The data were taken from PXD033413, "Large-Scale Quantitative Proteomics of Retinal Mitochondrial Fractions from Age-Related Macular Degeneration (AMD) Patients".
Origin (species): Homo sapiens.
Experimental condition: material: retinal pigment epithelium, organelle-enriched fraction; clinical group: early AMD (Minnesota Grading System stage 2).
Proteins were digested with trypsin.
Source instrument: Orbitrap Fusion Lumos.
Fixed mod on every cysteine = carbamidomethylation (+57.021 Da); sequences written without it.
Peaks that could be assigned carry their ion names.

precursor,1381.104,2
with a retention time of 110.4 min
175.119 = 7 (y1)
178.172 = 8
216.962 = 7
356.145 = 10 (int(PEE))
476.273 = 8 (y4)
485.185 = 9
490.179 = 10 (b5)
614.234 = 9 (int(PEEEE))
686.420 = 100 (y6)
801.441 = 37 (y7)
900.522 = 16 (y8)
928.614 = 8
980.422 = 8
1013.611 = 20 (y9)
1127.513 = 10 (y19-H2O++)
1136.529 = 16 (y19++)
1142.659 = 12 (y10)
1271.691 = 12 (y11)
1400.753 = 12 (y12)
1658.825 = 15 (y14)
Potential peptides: {"TESGDPEEEEEEEEELVDPLTTVR": "fairly high"}
PTMs: none; Chemical formula: C113H177N27O53; Calculated monoisotopic mass: 2760.1985 Da